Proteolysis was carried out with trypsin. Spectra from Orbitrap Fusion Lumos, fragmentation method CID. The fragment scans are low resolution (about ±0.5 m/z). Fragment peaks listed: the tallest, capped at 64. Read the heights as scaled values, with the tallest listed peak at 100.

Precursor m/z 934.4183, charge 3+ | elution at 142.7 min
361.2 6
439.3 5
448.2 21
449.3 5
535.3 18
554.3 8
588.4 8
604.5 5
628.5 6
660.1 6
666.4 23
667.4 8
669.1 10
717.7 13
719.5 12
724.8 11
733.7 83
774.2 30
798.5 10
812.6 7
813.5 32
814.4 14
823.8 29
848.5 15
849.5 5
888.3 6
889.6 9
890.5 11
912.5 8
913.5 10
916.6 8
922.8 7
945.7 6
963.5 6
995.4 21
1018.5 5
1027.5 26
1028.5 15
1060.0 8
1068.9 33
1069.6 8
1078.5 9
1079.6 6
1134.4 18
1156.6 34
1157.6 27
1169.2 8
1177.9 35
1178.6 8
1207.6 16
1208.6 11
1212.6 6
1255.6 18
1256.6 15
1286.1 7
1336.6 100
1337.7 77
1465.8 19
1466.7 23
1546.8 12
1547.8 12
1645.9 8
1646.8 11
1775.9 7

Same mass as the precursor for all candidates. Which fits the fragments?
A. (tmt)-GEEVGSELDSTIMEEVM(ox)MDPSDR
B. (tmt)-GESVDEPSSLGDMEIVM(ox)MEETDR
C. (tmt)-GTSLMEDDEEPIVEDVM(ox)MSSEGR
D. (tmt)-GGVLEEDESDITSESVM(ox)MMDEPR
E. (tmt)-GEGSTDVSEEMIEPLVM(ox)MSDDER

(tmt)-GTSLMEDDEEPIVEDVM(ox)MSSEGR, choice C.

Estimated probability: 0.90
Alternative assignments: (tmt)-GTSLMEDDEEPIVEDVMM(ox)SSEGR (confidence 0.05)
Peak annotations for the first candidate: y3 361.2; y4 448.2; y4 isotope 449.3; y5 535.3; b4 588.4; b9 2+ 604.5; y11 2+ 628.5; y6 666.4; y6 isotope 667.4; b11 2+ 717.7; b5 719.5; y13 2+ 733.7; b12 2+ 774.2; y7 813.5; y7 isotope 814.4; b13 2+ 823.8; b6 848.5; b6 isotope 849.5; b14 2+ 888.3; y8 912.5; b7 963.5; b16 2+ 995.4; y9 1027.5; y9 isotope 1028.5; b17 2+ 1068.9; b8 1078.5; b8 isotope 1079.6; b18 2+ 1134.4; y10 1156.6; y10 isotope 1157.6; b19 2+ 1177.9; b9 or y21 2+ 1207.6; y11 1255.6; y11 isotope 1256.6; b10 1336.6; b10 isotope 1337.7; y13 1465.8; b12 1546.8; b12 isotope 1547.8; b13 1645.9